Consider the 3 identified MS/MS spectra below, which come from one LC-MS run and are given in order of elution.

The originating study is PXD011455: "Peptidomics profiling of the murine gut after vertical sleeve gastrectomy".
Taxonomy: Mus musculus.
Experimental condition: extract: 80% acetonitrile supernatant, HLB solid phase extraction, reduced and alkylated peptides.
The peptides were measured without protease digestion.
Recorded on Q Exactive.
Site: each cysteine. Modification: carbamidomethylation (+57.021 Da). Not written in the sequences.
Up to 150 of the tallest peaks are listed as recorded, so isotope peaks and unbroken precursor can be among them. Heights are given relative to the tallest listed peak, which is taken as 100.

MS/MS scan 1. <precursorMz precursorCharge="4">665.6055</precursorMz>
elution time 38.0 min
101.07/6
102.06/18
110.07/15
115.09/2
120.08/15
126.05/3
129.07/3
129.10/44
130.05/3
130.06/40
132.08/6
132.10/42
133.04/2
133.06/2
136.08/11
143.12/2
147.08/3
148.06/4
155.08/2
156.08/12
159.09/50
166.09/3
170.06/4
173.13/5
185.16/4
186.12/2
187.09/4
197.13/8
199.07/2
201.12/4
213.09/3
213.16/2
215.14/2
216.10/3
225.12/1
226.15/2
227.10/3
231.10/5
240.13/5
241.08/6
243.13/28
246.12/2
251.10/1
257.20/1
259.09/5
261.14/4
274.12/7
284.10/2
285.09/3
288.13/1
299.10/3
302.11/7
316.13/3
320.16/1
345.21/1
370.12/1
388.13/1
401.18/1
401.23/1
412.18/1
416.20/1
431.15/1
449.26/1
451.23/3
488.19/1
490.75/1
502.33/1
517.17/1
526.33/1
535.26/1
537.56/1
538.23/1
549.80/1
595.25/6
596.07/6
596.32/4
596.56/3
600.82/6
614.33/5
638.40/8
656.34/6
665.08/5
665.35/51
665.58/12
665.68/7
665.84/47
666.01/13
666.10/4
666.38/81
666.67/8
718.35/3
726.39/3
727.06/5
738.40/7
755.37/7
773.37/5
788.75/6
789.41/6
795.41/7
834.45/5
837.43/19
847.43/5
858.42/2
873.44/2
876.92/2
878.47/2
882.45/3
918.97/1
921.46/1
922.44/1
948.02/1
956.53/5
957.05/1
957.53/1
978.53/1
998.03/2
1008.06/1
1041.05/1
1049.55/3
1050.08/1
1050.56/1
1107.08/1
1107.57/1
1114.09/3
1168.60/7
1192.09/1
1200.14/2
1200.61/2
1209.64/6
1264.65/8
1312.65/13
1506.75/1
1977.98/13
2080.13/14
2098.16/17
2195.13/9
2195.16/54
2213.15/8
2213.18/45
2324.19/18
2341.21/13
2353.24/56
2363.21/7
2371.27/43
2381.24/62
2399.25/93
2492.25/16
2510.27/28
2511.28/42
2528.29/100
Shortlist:
- EEEEKKPKTKKVEKTVWDWEL - 90%
Intensity explained: 49%; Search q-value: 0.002
Ion assignments:
* 102.06 = a_1
* 132.10 = y_1
* 159.09 = immonium W
* 173.13 = int. TV-28
* 201.12 = int. TV
* 226.15 = int. KP
* 231.10 = a_2
* 241.08 = b_2-18
* 243.13 = y_2-18
* 257.20 = int. KK
* 259.09 = b_2
* 261.14 = y_2
* 274.12 = int. WD-28
* 288.13 = int. WE-28
* 302.11 = int. WD
* 316.13 = int. WE
* 370.12 = b_3-18
* 388.13 = b_3
* 490.75 = b_8-18^2
* 517.17 = b_4
* 614.33 = b_10^2
* 738.40 = b_18^3
* 755.37 = b_6-18
* 773.37 = b_6
* 948.02 = b_16-17^2
* 956.53 = b_16^2
* 1008.06 = y_16^2
* 1041.05 = b_17-17^2
* 1107.08 = b_18^2
* 1107.57 = b_18^2 13C
* 1200.14 = b_19^2
* 1209.64 = b_10-18
* 1264.65 = b_20^2
* 2080.13 = b_17-18
* 2098.16 = b_17
* 2195.16 = b_18-18
* 2213.18 = b_18
* 2371.27 = a_19
* 2381.24 = b_19-18
* 2399.25 = b_19
* 2510.27 = b_20-18
* 2511.28 = b_20-18 13C
* 2528.29 = b_20

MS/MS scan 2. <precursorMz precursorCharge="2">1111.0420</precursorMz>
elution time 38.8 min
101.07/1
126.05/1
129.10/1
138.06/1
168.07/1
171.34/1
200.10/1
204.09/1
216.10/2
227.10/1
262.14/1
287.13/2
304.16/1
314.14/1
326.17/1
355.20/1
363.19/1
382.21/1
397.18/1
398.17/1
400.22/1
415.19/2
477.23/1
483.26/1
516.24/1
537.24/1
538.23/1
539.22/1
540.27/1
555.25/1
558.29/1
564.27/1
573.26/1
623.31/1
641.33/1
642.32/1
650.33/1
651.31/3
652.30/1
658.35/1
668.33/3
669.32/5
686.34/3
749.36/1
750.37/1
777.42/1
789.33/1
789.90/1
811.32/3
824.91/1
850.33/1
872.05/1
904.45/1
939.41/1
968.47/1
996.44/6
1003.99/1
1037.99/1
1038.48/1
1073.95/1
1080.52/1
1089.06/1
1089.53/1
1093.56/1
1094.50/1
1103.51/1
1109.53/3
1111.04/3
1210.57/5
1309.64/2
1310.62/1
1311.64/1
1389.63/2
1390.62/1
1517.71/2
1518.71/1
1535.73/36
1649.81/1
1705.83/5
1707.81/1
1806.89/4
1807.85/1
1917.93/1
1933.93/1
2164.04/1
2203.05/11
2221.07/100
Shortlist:
- TNAQTGLPEVTIGKCSSNTDK - 99%
Intensity explained: 81%; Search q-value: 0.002
Ion assignments:
* 101.07 = immonium Q
* 129.10 = y_1-18
* 200.10 = int. AQ
* 216.10 = b_2
* 227.10 = int. PE
* 262.14 = y_2
* 287.13 = b_3
* 314.14 = int. NAQ
* 326.17 = int. PEV
* 363.19 = y_3
* 397.18 = b_4-18
* 398.17 = b_4-17
* 400.22 = int. QTGL
* 415.19 = b_4
* 477.23 = y_4
* 516.24 = b_5
* 555.25 = b_6-18
* 573.26 = b_6
* 658.35 = a_7
* 668.33 = b_7-18
* 669.32 = b_7-17
* 686.34 = b_7
* 811.32 = y_7
* 824.91 = y_15^2
* 939.41 = y_8
* 996.44 = y_9
* 1037.99 = b_20^2
* 1111.04 = precursor^2
* 1210.57 = y_11
* 1309.64 = y_12
* 1517.71 = y_14-18
* 1518.71 = y_14-18 13C
* 1535.73 = y_14
* 1705.83 = y_16
* 1806.89 = y_17
* 1917.93 = y_18-17
* 2221.07 = precursor

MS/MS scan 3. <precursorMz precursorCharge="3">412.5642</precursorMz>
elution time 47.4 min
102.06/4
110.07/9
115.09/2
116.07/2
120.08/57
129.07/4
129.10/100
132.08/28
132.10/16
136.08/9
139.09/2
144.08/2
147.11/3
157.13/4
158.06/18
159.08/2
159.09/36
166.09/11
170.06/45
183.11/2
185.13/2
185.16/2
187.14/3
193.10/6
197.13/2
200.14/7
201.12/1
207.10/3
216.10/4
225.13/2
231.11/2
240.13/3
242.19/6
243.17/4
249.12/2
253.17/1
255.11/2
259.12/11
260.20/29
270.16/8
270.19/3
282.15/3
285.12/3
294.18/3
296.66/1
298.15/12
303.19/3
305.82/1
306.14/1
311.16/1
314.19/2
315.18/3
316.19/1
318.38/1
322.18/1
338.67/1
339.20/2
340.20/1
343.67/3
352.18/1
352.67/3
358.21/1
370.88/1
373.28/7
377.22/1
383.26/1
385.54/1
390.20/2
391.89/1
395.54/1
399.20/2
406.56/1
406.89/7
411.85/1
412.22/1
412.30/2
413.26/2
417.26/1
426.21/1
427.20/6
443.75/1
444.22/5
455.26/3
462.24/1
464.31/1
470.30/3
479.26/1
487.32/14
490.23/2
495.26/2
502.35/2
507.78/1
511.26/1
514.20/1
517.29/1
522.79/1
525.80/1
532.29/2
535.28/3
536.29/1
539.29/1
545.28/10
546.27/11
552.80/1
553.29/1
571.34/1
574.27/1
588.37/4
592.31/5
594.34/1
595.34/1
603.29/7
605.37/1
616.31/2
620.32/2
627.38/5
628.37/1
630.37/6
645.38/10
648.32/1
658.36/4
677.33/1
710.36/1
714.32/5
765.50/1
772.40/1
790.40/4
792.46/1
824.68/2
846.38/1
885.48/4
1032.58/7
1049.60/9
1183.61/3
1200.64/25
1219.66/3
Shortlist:
- WKEFGTNIKL - 99%
Intensity explained: 36%; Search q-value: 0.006
Ion assignments:
* 102.06 = immonium E
* 120.08 = immonium F
* 132.10 = y_1
* 159.09 = immonium W
* 187.14 = y_3^2
* 242.19 = y_2-18
* 243.17 = y_2-17
* 260.20 = y_2
* 298.15 = b_2-17
* 306.14 = int. FGT
* 314.19 = y_6-18^2
* 315.18 = b_2
* 373.28 = y_3
* 406.56 = precursor-18^3
* 406.89 = precursor-17^3
* 426.21 = b_3-18
* 427.20 = b_3-17
* 444.22 = b_3
* 470.30 = y_4-17
* 487.32 = y_4
* 552.80 = b_9^2
* 571.34 = y_5-17
* 574.27 = b_4-17
* 588.37 = y_5
* 620.32 = a_5
* 627.38 = y_6-18
* 628.37 = y_6-17
* 645.38 = y_6
* 648.32 = b_5
* 792.46 = y_7
* 846.38 = b_7-17
* 1032.58 = y_9-17
* 1049.60 = y_9